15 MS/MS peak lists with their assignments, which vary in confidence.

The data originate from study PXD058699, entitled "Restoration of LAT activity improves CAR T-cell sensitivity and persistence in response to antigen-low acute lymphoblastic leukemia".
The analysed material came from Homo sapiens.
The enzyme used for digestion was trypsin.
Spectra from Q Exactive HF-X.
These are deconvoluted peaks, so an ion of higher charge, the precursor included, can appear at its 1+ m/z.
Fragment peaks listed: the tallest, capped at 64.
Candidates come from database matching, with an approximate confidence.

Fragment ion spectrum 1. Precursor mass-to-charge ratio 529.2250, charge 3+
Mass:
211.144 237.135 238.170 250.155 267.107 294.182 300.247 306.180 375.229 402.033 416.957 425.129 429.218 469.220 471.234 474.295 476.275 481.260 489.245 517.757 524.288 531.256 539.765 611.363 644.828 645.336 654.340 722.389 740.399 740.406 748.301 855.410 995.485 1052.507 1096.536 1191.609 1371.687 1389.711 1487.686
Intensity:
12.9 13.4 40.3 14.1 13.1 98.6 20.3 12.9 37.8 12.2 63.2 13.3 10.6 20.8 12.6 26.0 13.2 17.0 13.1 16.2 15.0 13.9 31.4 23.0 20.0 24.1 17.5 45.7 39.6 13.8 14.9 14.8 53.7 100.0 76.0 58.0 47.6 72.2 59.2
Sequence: T(ph)PLTS(ph)ADEHVHSK(+4) (strong, 90%); else T(ph)PLT(ph)SADEHVHSK(+4) (very weak, 5%)
Modifications: phosphorylation on T1, phosphorylation on S5 and a SILAC label on K13
Precursor error: +0.5 ppm
Protein: Centrosomal protein of 170 kDa (CEP170, Q5SW79)
Position in protein: 1055-1067
Fragment matches (first sequence): 238.170 y2, 294.182 b3-H3PO4, 306.180 y5²⁺, 375.229 y3, 474.295 y4, 611.363 y5, 722.389 y6-H2O, 740.399 y6, 748.301 b7-H3PO4, 855.410 y7, 995.485 y9-H3PO4, 1096.536 y10-H3PO4

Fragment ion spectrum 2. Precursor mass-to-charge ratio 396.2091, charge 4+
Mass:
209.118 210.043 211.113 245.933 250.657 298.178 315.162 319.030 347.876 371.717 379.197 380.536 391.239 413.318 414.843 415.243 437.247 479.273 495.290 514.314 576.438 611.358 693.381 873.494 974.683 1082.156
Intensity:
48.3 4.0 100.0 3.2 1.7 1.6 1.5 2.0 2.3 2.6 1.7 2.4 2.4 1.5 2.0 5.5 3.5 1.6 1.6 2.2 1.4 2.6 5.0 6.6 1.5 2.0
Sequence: R(+6)EVHNR(+6)S(ph)PVSFR(+6) (moderate, 80%); else something unlisted (very weak, 20%)
Fragment matches: 371.717 prec-H3PO4⁴⁺, 391.239 b3, 415.243 y3, 437.247 b7-H3PO4²⁺, 514.314 y4, 611.358 y5, 873.494 b7-H3PO4

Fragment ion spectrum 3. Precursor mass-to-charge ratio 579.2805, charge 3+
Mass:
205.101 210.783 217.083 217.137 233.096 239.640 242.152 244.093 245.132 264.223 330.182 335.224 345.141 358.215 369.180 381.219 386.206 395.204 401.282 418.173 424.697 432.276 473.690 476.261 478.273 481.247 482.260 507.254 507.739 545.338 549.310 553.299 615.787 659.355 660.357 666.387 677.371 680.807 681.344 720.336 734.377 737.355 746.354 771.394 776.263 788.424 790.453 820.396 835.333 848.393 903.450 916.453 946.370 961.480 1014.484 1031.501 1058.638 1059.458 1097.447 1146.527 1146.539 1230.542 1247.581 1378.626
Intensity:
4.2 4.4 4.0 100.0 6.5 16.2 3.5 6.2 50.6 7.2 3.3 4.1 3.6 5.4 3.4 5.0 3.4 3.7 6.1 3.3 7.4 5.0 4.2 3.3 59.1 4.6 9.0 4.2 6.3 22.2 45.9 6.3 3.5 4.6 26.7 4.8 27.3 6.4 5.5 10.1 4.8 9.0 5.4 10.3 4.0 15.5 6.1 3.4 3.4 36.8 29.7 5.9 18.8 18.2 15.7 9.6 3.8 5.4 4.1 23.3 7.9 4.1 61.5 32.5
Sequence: IMIMTDQDQDGSHIK(+4) (very strong, 99%)
Modifications: a SILAC label on K15
Precursor error: -1.3 ppm
Fragment matches: 205.101 int. MT-CO, 217.083 int. TD, 217.137 a2, 233.096 int. MT, 244.093 int. DQ, 245.132 b2, 264.223 y2, 345.141 int. TDQ, 358.215 b3, 386.206 y7-NH3²⁺, 395.204 int. GSHI, 401.282 y3, 507.254 y9-H2O²⁺, 507.739 y9-NH3²⁺, 545.338 y5, 615.787 y11-NH3²⁺, 660.357 y6, 680.807 y12-H2O²⁺, 737.355 y13-H2O²⁺, 746.354 y13²⁺, 771.394 y7-NH3, 788.424 y7, 903.450 y8, 1014.484 y9-NH3, 1031.501 y9, 1059.458 b9-NH3, 1146.527 y10, 1230.542 y11-NH3, 1247.581 y11, 1378.626 y12

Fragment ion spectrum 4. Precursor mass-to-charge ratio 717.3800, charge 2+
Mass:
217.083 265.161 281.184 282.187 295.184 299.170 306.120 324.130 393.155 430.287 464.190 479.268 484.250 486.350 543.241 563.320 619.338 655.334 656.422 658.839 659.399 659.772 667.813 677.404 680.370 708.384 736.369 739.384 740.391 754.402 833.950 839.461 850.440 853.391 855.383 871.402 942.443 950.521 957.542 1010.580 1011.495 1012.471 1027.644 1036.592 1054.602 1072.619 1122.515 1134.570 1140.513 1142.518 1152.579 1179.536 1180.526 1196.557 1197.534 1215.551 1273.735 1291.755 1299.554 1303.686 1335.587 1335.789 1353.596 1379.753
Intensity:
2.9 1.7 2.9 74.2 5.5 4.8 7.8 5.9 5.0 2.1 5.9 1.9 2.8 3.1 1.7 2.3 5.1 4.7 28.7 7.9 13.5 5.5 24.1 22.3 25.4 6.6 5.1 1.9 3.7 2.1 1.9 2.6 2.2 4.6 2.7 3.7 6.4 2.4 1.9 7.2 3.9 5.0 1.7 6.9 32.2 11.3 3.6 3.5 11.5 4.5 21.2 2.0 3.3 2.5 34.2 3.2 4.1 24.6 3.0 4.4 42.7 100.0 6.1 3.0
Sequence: IPLR(+6)TS(ph)PVSDTR(+6) (moderate, 65%); else IPLR(+6)T(ph)SPVSDTR(+6) (very weak, 10%); else something unlisted (very weak, 25%)
Fragment matches (first sequence): 265.161 y2-NH3, 282.187 y2, 484.250 y4, 486.350 b4, 563.320 y10-H3PO4²⁺, 656.422 b6-H3PO4, 680.370 y6, 708.384 prec-H2O²⁺, 754.402 b6, 850.440 y8-H3PO4, 950.521 b8, 1054.602 b10-H3PO4, 1134.570 b10-H2O, 1152.579 b10

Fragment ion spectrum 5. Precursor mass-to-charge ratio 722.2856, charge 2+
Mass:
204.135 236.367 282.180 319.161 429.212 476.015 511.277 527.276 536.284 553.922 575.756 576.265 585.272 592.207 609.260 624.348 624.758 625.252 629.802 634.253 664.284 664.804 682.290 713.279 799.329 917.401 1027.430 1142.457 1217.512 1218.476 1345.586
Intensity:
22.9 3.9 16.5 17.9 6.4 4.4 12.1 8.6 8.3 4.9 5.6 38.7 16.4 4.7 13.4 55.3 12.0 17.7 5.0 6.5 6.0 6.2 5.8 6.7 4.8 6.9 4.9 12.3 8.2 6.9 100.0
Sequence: WDSLT(ph)GQLS(ph)DR(+6) (very weak, 15%); else WDS(ph)LTGQLS(ph)DR(+6) (very weak, 15%); else something unlisted (moderate, 70%)
Fragment matches (first sequence): 585.272 b5-H3PO4, 713.279 prec-H2O²⁺, 1142.457 y9

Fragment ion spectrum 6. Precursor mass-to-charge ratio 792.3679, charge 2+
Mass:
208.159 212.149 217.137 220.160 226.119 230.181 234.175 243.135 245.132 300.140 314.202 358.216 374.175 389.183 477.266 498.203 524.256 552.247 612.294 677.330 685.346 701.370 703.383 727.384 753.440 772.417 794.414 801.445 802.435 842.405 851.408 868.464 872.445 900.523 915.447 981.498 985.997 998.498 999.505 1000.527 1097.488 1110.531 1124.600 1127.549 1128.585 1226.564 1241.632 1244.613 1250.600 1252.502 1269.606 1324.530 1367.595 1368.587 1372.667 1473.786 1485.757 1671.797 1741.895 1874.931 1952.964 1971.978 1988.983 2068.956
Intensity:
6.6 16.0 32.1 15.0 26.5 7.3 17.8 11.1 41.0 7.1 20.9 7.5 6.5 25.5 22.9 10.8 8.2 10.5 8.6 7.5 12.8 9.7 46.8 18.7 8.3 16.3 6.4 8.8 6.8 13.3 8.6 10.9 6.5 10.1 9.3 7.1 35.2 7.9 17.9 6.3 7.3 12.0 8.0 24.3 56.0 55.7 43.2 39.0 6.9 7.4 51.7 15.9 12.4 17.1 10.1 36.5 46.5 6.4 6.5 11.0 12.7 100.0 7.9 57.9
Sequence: LMIEMDGTENK(+4)S(ph)K(+4) (very strong, 98%)
Modifications: a SILAC label on K11, phosphorylation on S12 and a SILAC label on K13
Precursor error: -0.7 ppm
Protein: Alpha-enolase (ENO1, P06733)
Position in protein: 93-105
Fragment matches: 217.137 a2, 220.160 y2-H3PO4, 245.132 b2, 358.216 b3, 389.183 y6-NH3²⁺, 753.440 y7-H3PO4, 851.408 y7, 868.464 y8-H3PO4, 999.505 y9-H3PO4, 1097.488 y9, 1241.632 y11-H3PO4, 1372.667 y12-H3PO4

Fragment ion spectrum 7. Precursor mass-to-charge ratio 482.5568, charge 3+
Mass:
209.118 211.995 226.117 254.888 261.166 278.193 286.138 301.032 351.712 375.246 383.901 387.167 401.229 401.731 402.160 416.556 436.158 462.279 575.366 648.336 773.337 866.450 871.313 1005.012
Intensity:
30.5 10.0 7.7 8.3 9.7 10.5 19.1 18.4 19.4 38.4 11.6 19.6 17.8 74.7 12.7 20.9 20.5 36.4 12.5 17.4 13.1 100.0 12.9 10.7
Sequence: HR(+6)SS(ph)DSDLSPPR(+6) (weak, 50%); else HR(+6)S(ph)SDSDLSPPR(+6) (very weak, 35%); else something unlisted (very weak, 15%)
Protein: BUD13 homolog (BUD13, Q9BRD0)
Position in protein: 383-394
Fragment matches (first sequence): 261.166 y2-NH3, 278.193 y2, 286.138 b5-H3PO4²⁺, 375.246 y3, 387.167 b7-H3PO4²⁺, 436.158 b7²⁺, 462.279 y4, 575.366 y5, 773.337 b7-H3PO4, 871.313 b7

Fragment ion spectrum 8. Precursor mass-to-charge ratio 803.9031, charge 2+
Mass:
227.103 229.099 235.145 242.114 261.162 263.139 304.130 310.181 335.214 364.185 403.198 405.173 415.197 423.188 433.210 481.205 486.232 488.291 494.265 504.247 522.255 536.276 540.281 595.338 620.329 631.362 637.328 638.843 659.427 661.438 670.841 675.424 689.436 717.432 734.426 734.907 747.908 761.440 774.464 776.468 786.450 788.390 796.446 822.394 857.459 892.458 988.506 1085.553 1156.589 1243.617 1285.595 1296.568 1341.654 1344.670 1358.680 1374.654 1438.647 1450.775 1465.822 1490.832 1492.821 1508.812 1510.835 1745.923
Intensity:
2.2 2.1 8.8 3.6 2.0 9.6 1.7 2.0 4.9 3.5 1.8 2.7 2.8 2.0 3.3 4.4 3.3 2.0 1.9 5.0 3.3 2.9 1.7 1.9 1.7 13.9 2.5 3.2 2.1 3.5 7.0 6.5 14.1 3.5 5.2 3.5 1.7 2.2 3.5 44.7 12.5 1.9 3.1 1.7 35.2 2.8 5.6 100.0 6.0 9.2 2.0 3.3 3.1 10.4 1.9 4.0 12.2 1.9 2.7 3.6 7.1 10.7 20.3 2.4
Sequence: YVTSAPMPEPQAPGR(+6) (very strong, 99%)
Modifications: a heavy SILAC label on R15
Precursor error: -0.0 ppm
Fragment matches: 227.103 int. PE, 229.099 int. PM, 235.145 a2, 263.139 b2, 335.214 y3, 364.185 b3, 433.210 b4-H2O, 494.265 a5, 504.247 b5-H2O, 522.255 b5, 631.362 y6, 857.459 y8, 988.506 y9, 1085.553 y10, 1156.589 y11, 1243.617 y12, 1344.670 y13

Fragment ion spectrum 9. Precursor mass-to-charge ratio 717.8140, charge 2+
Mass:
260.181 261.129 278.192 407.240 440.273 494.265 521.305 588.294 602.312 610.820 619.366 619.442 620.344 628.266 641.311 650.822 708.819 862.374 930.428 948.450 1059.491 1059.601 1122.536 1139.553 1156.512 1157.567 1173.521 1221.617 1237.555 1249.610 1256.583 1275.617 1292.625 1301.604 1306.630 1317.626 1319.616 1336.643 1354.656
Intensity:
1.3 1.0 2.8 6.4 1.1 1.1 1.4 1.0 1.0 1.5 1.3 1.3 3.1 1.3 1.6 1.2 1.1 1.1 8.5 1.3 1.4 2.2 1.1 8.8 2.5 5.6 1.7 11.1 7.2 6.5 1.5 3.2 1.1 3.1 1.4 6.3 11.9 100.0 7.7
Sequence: DR(+6)EPHGYS(ph)PER(+6) (moderate, 65%); else something unlisted (very weak, 35%)
Fragment matches: 261.129 b2-NH3, 407.240 y3, 641.311 b5, 708.819 prec-H2O²⁺, 930.428 b8-H3PO4, 1059.491 y9-H3PO4, 1156.512 b10-H3PO4, 1221.617 y10-H3PO4, 1301.604 y10-H2O, 1319.616 y10

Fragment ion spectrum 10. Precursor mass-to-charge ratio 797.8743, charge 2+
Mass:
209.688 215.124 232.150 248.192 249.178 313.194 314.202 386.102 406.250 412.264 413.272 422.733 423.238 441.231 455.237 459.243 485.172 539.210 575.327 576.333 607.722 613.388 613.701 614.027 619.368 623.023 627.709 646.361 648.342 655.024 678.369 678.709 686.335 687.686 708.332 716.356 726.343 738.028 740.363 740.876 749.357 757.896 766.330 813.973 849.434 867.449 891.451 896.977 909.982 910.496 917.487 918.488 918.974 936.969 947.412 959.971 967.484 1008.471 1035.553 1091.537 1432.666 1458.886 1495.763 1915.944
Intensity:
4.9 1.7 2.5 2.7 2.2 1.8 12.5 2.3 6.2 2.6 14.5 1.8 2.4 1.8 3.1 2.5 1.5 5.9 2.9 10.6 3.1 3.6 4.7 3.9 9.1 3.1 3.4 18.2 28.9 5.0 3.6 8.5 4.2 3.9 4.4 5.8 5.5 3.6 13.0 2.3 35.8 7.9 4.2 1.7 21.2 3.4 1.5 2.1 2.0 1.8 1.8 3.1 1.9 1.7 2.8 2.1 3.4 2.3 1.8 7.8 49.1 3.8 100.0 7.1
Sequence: none found

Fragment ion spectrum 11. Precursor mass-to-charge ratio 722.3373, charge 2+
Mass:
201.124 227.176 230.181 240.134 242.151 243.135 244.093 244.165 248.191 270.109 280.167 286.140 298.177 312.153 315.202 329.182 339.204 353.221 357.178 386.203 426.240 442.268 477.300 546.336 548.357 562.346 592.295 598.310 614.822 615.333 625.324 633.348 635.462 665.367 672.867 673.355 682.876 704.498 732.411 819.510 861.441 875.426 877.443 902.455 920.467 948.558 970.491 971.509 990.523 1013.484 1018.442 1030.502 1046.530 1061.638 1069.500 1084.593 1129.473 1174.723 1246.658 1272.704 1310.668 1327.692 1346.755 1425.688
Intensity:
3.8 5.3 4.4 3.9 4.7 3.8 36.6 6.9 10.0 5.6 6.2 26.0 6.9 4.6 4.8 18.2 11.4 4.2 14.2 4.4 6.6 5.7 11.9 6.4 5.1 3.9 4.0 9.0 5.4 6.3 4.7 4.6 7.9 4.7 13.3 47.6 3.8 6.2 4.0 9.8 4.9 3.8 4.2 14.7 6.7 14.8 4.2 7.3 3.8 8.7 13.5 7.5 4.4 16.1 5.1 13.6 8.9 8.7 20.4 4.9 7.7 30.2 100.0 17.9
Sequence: SPLQSAESS(ph)PTAGK(+4) (very weak, 35%); else SPLQSAES(ph)SPTAGK(+4) (very weak, 25%); else something unlisted (weak, 40%)
Fragment matches (first sequence): 280.167 b3-H2O, 298.177 b3, 426.240 b4, 477.300 y5, 633.348 y7-H3PO4, 673.355 prec-H3PO4²⁺, 920.467 y10-H3PO4, 1018.442 y10, 1129.473 y11-NH3

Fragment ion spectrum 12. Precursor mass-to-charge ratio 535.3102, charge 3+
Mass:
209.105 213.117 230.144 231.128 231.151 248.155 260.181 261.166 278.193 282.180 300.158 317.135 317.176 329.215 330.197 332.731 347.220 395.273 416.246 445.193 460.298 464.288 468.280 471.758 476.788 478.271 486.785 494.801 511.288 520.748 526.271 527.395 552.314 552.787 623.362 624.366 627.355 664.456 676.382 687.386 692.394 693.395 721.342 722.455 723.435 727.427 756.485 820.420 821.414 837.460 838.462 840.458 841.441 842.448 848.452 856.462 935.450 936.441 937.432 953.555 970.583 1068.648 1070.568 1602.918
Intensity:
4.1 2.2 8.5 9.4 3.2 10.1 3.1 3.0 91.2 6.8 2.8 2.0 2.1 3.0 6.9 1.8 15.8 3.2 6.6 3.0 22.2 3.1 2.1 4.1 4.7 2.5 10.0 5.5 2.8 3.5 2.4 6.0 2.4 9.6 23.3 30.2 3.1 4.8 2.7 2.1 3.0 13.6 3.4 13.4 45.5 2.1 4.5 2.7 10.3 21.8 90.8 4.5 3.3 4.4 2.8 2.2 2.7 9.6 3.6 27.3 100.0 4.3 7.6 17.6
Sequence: HADIVTTTTHK(+4)TLR(+6) (weak, 55%); else something unlisted (weak, 45%)
Fragment matches: 209.105 b2, 332.731 y5²⁺, 395.273 y3, 527.395 y4, 664.456 y5, 821.414 b8-H2O, 1068.648 y9

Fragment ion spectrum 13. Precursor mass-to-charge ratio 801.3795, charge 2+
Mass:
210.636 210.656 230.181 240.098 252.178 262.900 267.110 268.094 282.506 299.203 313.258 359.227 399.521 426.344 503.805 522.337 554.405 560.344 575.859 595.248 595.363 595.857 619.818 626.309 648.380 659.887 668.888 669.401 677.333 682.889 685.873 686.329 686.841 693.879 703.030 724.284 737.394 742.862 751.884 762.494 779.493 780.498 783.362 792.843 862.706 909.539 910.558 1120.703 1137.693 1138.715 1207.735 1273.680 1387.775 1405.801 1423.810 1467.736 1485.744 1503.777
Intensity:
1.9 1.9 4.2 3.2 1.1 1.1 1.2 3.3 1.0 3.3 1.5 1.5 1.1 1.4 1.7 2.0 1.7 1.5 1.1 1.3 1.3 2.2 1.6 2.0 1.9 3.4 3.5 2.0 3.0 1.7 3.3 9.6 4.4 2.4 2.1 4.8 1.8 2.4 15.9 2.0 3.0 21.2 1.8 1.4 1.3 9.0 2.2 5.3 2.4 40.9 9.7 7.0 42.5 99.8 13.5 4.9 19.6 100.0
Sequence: S(ph)ES(ph)PK(+4)EPEQLR(+6)K(+4) (very strong, 99%)
Modifications: phosphorylation on S1, phosphorylation on S3, a SILAC label on K5, a heavy SILAC label on R11 and a SILAC label on K12
Precursor error: -0.1 ppm
Fragment matches: 313.258 y2, 426.344 y3, 554.405 y4, 595.248 b5-H3PO4, 668.888 y11-H3PO4²⁺, 677.333 b11-H3PO4²⁺, 724.284 b6-H3PO4, 762.494 y6-H2O, 780.498 y6, 909.539 y7, 1120.703 y9-H2O, 1138.715 y9, 1207.735 y10-H3PO4

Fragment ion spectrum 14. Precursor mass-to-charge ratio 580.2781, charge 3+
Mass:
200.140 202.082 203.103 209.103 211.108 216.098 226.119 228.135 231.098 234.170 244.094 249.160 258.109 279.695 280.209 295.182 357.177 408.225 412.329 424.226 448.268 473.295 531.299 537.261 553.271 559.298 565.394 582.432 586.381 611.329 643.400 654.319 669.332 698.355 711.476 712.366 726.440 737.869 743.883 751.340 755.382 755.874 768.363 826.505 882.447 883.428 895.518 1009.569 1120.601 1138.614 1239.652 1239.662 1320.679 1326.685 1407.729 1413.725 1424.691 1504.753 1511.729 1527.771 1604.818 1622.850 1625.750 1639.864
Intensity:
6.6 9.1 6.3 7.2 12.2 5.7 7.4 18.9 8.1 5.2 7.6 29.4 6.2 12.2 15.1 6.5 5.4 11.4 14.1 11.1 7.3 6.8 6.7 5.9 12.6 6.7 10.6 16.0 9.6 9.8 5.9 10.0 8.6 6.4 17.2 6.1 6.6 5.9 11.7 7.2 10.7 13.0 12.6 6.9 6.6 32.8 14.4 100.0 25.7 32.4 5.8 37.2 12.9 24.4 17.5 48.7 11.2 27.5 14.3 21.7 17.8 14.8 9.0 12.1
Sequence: INSSTENS(ph)DEGLK(+4)VR(+6) (very strong, 99%)
Modifications: phosphorylation on S8, a SILAC label on K13 and a heavy SILAC label on R15
Precursor error: -3.2 ppm
Protein: DNA excision repair protein ERCC-5 (ERCC5, P28715)
Position in protein: 421-435
Fragment matches: 200.140 a2, 202.082 int. NS, 203.103 int. TE-CO, 211.108 b2-NH3, 216.098 int. EN-CO, 228.135 b2, 231.098 int. TE, 244.094 int. EN, 280.209 y2, 412.329 y3, 448.268 y8-H3PO4²⁺, 582.432 y5, 669.332 y11²⁺, 711.476 y6, 826.505 y7, 895.518 y8-H3PO4, 1009.569 y9-H3PO4, 1138.614 y10-H3PO4, 1239.662 y11-H3PO4, 1326.685 y12-H3PO4, 1413.725 y13-H3PO4, 1424.691 y12, 1527.771 y14-H3PO4, 1625.750 y14

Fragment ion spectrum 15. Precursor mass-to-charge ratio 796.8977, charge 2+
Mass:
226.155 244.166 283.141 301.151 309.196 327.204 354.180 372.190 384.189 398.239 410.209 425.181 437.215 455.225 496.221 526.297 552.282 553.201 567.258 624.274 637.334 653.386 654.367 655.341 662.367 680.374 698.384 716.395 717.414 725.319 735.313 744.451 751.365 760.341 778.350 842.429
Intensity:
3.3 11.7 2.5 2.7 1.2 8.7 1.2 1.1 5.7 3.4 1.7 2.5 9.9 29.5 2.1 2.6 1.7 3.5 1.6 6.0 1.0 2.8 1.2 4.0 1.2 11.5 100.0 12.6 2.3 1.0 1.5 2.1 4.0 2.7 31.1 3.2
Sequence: not identified